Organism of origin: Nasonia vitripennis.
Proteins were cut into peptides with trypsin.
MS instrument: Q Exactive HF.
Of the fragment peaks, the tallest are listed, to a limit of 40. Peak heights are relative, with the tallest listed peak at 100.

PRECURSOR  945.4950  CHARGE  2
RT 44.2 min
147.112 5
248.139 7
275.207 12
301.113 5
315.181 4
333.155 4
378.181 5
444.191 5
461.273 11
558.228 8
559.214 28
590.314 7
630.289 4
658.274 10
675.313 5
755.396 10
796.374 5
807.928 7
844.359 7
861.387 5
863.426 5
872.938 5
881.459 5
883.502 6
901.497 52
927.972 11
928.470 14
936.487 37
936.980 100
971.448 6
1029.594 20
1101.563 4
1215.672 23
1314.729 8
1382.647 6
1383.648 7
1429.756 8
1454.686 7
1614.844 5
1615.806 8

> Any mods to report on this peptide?
No, none.

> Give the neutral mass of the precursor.
1888.975 Da, found by subtracting 1.00728 from the m/z and multiplying the difference by 2.

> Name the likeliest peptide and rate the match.
QFGQDVWKPTIEGEKK
Match probability: 99%

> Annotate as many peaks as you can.
- y1+, 147.112
- a2+, 248.139
- y2+, 275.207
- internal GQD, 301.113
- internal WK, 315.181
- b3+, 333.155
- b4-NH3+, 444.191
- y4+, 461.273
- b5-H2O+, 558.228
- b5-NH3+, 559.214
- y5+, 590.314
- b6-NH3+, 658.274
- b6+, 675.313
- y14++, 807.928
- b7-NH3+, 844.359
- b7+, 861.387
- b15-H2O++, 863.426
- y15-NH3++, 872.938
- y15++, 881.459
- y8+, 901.497
- parent-H2O++, 936.487
- parent-NH3++, 936.980
- y9+, 1029.594
- y10+, 1215.672
- y11+, 1314.729
- y12+, 1429.756
- y14+, 1614.844

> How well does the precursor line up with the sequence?
The calculated m/z is 945.4914, so the error is +3.8 ppm.